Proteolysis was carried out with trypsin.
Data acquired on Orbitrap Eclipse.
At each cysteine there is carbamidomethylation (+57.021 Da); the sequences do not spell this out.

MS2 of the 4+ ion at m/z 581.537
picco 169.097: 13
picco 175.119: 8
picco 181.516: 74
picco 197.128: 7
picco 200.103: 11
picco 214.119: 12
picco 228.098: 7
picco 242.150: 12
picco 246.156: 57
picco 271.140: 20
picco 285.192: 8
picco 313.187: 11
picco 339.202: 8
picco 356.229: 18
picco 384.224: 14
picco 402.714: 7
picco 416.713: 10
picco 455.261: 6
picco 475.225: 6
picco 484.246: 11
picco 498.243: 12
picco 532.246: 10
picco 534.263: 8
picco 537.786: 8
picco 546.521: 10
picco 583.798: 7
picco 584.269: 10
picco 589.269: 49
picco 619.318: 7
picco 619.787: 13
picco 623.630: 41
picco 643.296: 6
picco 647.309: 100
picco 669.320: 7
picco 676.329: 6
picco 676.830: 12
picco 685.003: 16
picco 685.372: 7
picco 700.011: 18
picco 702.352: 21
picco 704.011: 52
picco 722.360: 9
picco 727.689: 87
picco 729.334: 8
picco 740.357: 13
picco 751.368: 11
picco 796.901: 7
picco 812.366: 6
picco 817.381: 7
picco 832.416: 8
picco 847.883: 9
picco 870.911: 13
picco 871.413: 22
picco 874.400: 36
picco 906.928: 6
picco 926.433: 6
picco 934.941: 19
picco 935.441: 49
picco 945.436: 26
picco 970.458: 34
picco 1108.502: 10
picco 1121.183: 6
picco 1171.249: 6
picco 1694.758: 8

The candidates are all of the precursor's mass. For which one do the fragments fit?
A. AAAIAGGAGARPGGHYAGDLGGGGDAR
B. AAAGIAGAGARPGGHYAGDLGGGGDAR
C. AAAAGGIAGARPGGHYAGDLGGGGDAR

Answer: B
Match counts for b and y ions: 18 for A, 23 for B and 15 for C.

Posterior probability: 0.99
Matched peaks:
* 175.119 = y1
* 246.156 = y2
* 475.225 = y5
* 532.246 = y6
* 589.269 = y7
* 702.352 = y8
* 817.381 = y9
* 874.400 = y10
* 945.436 = y11
* 1108.502 = y12
* 870.911 = y19²⁺
* 934.941 = y21²⁺
* 623.630 = y21³⁺
* 970.458 = y22²⁺
* 647.309 = y22³⁺
* 685.003 = y23³⁺
* 704.011 = y24³⁺
* 727.689 = y25³⁺
* 751.368 = y26³⁺
* 214.119 = b3
* 271.140 = b4
* 384.224 = b5
* 455.261 = b6
* 926.433 = y21-NH3²⁺
* 356.229 = a5
* 200.103 = int. AAG
* 242.150 = int. AGI
* 313.187 = int. AAGI
* 871.413 = y19²⁺ M+1